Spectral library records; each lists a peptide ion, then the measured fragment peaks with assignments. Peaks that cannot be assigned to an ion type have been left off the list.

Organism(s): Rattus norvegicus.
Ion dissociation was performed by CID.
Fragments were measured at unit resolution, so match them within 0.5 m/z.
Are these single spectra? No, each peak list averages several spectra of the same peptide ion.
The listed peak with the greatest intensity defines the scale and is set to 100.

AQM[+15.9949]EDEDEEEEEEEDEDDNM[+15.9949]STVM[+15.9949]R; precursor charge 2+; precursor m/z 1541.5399
756.3  12.5 [y(6)]
835.1  11.3 [b(7)]
870.3  44.2 [y(7)]
985.5  42.0 [y(8)]
1075.2  17.0 [b(9)-H2O]
1093.1  14.1 [b(9)]
1100.4  60.5 [y(9)]
1101.4  14.3 [y(9)+i]
1204.3  16.0 [b(10)-H2O]
1211.3  12.6 [y(10)-H2O]
1222.2  30.0 [b(10)]
1229.3  75.3 [y(10)]
1230.4  16.2 [y(10)+i]
1333.1  14.9 [b(11)-H2O]
1344.4  100.0 [y(11)]
1351.2  30.7 [b(11)]
1433.0  24.2 [y(23)-H2O²⁺]
1442.0  32.7 [y(23)²⁺]
1462.3  19.3 [b(12)-H2O]
1473.4  88.2 [y(12)]
1474.4  28.5 [y(12)+i]
1480.2  45.2 [b(12)]
1506.1  14.2 [y(24)²⁺]
1584.5  24.3 [y(13)-H2O]
1602.4  58.6 [y(13)]
1603.6  20.1 [y(13)+i]
1609.3  24.8 [b(13)]
1720.6  21.2 [b(14)-H2O]
1731.5  48.9 [y(14)]
1738.5  43.1 [b(14)]
1842.6  22.8 [y(15)-H2O]
1853.4  59.8 [b(15)]
1860.5  57.9 [y(15)]
1971.6  18.5 [y(16)-H2O]
1982.4  42.1 [b(16)]
1989.6  56.8 [y(16)]
Conf.: secure, 99%

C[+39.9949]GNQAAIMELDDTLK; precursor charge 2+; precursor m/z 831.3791
443.2  9.2 [b(4)]
476.3  10.2 [y(4)]
514.1  27.5 [b(5)]
585.1  58.7 [b(6)]
591.4  15.1 [y(5)]
698.2  97.4 [b(7)]
699.2  13.9 [b(7)+i]
704.4  11.8 [y(6)]
812.3  9.2 [b(8)-NH3]
815.3  29.1 [y(7)-H2O]
940.2  4.3 [b(9)-H2O]
946.5  10.9 [y(8)-H2O]
958.1  12.1 [b(9)]
964.3  100.0 [y(8)]
965.4  4.6 [y(8)+i]
1059.4  5.7 [y(9)-H2O]
1077.4  35.9 [y(9)]
1148.5  14.2 [y(10)]
1202.4  4.3 [y(11)-NH3]
1203.6  3.9 [y(11)-NH3+i]
1219.5  7.1 [y(11)]
1402.3  5.9 [b(13)]
Conf.: secure, 99%